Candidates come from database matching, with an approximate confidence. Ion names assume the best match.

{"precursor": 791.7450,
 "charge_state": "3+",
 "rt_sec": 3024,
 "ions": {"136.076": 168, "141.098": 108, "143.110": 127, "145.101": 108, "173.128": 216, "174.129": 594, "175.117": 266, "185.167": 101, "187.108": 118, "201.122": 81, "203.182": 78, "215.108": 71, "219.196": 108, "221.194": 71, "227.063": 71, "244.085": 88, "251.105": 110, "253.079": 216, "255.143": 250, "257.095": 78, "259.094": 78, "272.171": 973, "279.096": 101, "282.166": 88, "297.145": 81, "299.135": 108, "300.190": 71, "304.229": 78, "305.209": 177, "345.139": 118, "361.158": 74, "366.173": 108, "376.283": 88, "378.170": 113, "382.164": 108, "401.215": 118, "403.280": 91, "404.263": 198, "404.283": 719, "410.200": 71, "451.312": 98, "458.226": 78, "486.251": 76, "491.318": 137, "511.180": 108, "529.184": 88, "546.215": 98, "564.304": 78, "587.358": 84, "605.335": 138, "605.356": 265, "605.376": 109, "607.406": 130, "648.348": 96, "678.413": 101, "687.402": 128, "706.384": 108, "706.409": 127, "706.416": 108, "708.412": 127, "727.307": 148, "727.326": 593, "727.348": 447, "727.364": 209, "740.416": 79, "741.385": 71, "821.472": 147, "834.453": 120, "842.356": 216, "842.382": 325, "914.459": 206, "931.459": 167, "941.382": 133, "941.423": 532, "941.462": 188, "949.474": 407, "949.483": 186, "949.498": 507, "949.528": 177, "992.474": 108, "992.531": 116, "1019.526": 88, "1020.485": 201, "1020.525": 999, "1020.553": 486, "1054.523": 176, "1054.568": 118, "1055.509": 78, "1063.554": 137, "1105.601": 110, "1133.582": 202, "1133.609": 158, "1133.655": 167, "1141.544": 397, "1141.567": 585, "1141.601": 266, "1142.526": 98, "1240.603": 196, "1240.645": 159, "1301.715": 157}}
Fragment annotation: [(175.117, "y1 +R"), (272.171, "y2 +P"), (401.215, "y3 +E"), (727.348, "y5 +YY"), (842.356, "y6 +D"), (941.423, "y7 +V"), (1054.523, "y8 +I"), (1141.544, "y9 +S"), (1240.603, "y10 +V"), (404.283, "b1 +(itraq8)-V"), (491.318, "b2 +S"), (605.356, "b3 +N"), (706.409, "b4 +T"), (834.453, "b5 +Q"), (949.483, "b6 +D"), (1020.525, "b7 +A"), (1133.609, "b8 +L"), (255.143, "y2-NH3"), (1301.715, "b10-H2O"), (376.283, "a1"), (678.413, "a4"), (992.531, "a7"), (300.190, "LVS internal"), (345.139, "TQD internal"), (136.076, "Imm-Y")]
Suggested sequence: (itraq8)-VSNTQDALVSIVDYYEPR (firm, 99%)
PTMs: an iTRAQ 8-plex tag on the N-terminus; Molecular formula: C98[13C]7H165N26[15N]O35; Monoisotopic mass: 2372.2167 Da; Precursor error: -1.5 ppm; Backbone bonds with an ion: 16 of 17; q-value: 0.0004; Organism: Felis catus; Measured neutral mass: 2372.213 Da; Residues whose order the peaks leave open: none

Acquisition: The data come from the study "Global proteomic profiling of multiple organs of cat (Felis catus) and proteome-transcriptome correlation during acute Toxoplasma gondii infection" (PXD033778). The biological material was derived from Felis catus. Experimental condition: time: 7 days post-infection. The protein sample was treated with trypsin for digestion. Mass spectrometer: TripleTOF 5600.